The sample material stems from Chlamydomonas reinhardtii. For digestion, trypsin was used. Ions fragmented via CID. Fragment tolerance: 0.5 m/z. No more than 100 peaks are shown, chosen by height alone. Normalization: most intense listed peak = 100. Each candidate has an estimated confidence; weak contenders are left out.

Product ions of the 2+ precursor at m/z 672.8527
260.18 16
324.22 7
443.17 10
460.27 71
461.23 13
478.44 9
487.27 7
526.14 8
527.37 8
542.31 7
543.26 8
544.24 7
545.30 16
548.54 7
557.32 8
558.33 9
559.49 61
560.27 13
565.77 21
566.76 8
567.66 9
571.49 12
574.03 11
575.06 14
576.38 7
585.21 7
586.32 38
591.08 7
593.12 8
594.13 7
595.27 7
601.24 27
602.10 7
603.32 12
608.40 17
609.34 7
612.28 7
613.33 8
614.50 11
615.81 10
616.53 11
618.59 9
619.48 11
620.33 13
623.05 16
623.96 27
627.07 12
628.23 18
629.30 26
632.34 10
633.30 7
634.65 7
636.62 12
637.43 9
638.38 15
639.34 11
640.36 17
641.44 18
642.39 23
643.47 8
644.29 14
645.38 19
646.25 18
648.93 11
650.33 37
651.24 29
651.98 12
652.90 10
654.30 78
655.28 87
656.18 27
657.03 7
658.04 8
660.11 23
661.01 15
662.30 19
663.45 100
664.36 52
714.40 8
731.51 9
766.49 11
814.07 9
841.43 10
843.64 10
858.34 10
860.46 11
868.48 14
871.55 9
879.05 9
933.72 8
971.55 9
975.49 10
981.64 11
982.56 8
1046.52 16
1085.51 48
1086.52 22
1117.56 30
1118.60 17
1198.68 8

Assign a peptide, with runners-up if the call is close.
NIAADEKVEDIK, 99%

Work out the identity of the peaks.
260.18 (y2), 487.27 (y4-NH3), 559.49 (y10++), 585.21 (y5-H2O), 586.32 (y5-NH3 or a6), 603.32 (y5), 615.81 (y11++), 663.45 (p-H2O++), 731.51 (y6), 841.43 (b8), 860.46 (y7), 975.49 (y8), 1046.52 (y9), 1085.51 (b10), 1086.52 (b10 isotope), 1117.56 (y10), 1118.60 (y10 isotope), 1198.68 (b11)